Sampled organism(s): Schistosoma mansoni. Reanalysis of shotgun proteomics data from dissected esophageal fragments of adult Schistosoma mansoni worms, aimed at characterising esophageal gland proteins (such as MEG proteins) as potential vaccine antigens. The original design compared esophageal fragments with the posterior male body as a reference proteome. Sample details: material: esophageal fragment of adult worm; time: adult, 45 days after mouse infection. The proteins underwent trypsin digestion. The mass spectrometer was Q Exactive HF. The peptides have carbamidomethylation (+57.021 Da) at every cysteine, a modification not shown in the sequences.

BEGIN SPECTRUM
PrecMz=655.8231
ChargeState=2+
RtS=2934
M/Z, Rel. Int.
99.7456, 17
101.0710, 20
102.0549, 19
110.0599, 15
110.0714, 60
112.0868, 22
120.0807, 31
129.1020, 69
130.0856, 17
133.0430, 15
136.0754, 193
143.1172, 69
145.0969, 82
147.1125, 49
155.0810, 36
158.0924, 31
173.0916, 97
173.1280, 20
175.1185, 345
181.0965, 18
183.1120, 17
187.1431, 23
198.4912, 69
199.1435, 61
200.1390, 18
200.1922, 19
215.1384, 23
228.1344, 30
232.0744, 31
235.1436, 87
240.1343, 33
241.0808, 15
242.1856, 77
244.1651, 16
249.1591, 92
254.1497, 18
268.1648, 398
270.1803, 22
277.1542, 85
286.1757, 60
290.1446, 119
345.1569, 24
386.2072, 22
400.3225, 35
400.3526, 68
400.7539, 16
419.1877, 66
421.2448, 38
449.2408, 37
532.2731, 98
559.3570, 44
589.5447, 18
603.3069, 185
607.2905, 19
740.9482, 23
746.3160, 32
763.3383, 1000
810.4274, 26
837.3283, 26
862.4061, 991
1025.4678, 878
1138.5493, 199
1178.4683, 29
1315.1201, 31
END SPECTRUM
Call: ATLYVCAIEDR [almost certain]
Theoretical neutral mass: 1309.6336 Da | Intensity explained: 81% | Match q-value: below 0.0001 | Protein match: type I protein arginine methyltransferase (PRMT1, Q4PLC2)
Fragment assignments:
| m/z | ion |
|---|---|
| 175.1185 | y_1 |
| 290.1446 | y_2 |
| 419.1877 | y_3 |
| 532.2731 | y_4 |
| 603.3069 | y_5 |
| 763.3383 | y_6 |
| 862.4061 | y_7 |
| 1025.4678 | y_8 |
| 1138.5493 | y_9 |
| 173.0916 | b_2 |
| 286.1757 | b_3 |
| 449.2408 | b_4 |
| 158.0924 | y_1-NH3 |
| 746.3160 | y_6-NH3 |
| 155.0810 | b_2-H2O |
| 268.1648 | b_3-H2O |
| 145.0969 | a_2 |
| 421.2448 | a_4 |
| 187.1431 | internal-TL-CO |
| 215.1384 | internal-TL |
| 232.0744 | internal-CA |
| 249.1591 | internal-LY-CO |
| 277.1542 | internal-LY |
| 345.1569 | internal-CAI |
| 102.0549 | imm E |
| 112.0868 | imm R-NH3 |
| 133.0430 | imm C(cam) |
| 136.0754 | imm Y |